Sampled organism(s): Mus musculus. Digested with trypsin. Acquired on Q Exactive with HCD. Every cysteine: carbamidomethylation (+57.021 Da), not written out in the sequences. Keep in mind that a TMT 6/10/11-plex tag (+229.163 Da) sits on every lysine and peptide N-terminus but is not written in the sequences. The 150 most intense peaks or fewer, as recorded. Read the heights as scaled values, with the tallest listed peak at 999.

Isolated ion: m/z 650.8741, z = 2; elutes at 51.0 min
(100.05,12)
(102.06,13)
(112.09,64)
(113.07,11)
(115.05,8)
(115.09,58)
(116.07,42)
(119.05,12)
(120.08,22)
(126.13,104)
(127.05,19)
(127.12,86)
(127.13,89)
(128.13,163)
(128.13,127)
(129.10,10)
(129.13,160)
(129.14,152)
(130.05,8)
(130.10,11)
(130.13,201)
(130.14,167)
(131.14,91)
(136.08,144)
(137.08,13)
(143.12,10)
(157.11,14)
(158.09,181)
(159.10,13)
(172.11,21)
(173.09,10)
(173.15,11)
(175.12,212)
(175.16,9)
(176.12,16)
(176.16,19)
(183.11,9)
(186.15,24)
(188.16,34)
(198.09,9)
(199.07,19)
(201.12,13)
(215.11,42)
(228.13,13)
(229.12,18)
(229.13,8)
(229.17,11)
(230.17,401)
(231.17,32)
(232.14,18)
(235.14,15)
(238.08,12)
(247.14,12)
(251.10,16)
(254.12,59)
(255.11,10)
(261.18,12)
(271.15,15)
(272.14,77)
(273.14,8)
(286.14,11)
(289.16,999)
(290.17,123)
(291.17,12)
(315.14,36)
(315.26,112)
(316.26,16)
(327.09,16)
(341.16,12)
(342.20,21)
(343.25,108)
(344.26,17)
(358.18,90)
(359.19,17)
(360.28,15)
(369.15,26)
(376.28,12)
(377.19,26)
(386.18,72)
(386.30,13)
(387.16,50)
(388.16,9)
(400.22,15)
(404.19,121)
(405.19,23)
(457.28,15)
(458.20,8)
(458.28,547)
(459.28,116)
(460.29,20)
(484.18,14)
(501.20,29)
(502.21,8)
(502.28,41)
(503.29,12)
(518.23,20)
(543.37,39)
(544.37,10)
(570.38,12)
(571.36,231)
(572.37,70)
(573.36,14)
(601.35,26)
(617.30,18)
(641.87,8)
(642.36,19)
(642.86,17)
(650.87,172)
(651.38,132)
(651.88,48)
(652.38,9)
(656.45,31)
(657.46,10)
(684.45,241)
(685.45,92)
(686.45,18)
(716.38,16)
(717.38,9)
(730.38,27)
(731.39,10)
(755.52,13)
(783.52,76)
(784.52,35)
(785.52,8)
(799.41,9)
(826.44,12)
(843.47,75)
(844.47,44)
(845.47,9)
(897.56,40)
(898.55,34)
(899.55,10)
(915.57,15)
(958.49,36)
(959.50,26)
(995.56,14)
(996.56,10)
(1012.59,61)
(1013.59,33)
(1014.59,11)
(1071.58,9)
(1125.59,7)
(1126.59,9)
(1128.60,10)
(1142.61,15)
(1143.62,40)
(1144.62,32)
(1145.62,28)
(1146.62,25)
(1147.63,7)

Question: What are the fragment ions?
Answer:
175.12 y(1)
232.14 y(2)
289.16 y(3)
404.19 y(4)
518.23 y(5)
617.30 y(6)
730.38 y(7)
843.47 y(8)
958.49 y(9)
343.25 b(1)
458.28 b(2)
571.36 b(3)
684.45 b(4)
783.52 b(5)
897.56 b(6)
1012.59 b(7)
157.11 y(1)-18
158.09 y(1)-17
215.11 y(2)-17
271.15 y(3)-18
272.14 y(3)-17
386.18 y(4)-18
387.16 y(4)-17
501.20 y(5)-17
251.10 y(5)-17^2
826.44 y(8)-17
995.56 b(7)-17
315.26 a(1)
543.37 a(3)
656.45 a(4)
755.52 a(5)
641.87 precursor-18^2
642.36 precursor-17^2
650.87 precursor^2
115.05 int(GG)
201.12 int(DI-28)
229.12 int(DI)
342.20 int(DIL)
112.09 imm(R-17)
230.17 tag ion
126.13 reporter ion
127.12 reporter ion
127.13 reporter ion
128.13 reporter ion
128.13 reporter ion
129.13 reporter ion
129.14 reporter ion
130.13 reporter ion
130.14 reporter ion
131.14 reporter ion
159.10 y(1)-17 M+1
176.12 y(1) M+1
231.17 tag ion M+1
273.14 y(3)-17 M+1
290.17 y(3) M+1
291.17 y(3) M+2
316.26 a(1) M+1
344.26 b(1) M+1
388.16 y(4)-17 M+1
405.19 y(4) M+1
459.28 b(2) M+1
460.29 b(2) M+2
502.21 y(5)-17 M+1
544.37 a(3) M+1
572.37 b(3) M+1
642.86 precursor-17^2 M+1
651.38 precursor^2 M+1
651.88 precursor^2 M+2
657.46 a(4) M+1
685.45 b(4) M+1
686.45 b(4) M+2
731.39 y(7) M+1
784.52 b(5) M+1
785.52 b(5) M+2
844.47 y(8) M+1
845.47 y(8) M+2
959.50 y(9) M+1
996.56 b(7)-17 M+1
1013.59 b(7) M+1
1014.59 b(7) M+2

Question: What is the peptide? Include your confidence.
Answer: IDILVNN(deam)GGR (prob. 99%)

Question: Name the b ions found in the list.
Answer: b1, b2, b3, b4, b5, b6 and b7.

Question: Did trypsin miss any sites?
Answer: No site was missed.